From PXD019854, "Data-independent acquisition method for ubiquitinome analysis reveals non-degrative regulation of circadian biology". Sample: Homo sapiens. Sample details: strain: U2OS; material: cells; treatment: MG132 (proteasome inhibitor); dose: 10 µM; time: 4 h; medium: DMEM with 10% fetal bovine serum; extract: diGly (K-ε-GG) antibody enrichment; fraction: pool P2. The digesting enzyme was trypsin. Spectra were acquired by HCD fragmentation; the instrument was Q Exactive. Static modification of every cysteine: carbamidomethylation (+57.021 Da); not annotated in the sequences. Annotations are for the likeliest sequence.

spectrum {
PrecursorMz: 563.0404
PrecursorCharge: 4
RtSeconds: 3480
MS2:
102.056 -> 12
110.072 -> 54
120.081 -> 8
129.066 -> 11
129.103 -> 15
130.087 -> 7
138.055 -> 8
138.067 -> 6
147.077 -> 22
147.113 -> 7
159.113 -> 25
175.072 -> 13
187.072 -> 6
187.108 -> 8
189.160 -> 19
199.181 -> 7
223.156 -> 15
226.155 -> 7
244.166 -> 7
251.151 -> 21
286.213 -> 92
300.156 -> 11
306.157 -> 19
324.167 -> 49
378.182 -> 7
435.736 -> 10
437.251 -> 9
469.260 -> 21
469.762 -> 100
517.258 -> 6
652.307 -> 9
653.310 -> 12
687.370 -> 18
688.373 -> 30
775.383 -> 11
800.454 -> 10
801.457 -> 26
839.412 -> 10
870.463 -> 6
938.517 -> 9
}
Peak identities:
m/z 102.056: E immonium
m/z 110.072: H immonium
m/z 129.103: y1-H2O+
m/z 130.087: y1-NH3+
m/z 147.077: a2+
m/z 147.113: y1+
m/z 175.072: b2+
m/z 378.182: y3+
m/z 435.736: y6++
m/z 517.258: y12+++
m/z 775.383: y12++
m/z 870.463: y6+
Proposed sequence: SSDALLLHENDAIHK(gg)ICAK, probability 0.90
Calculated monoisotopic mass: 2248.1270 Da
Precursor mass error: +2.4 ppm
Matched intensity: 23%
Bonds covered: 5 of 18
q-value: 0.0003
Protein: Tubulin delta chain (TUBD1, Q9UJT1)
Residues: 197-215
Protein's organism: Homo sapiens
Precursor neutral mass: 2248.132 Da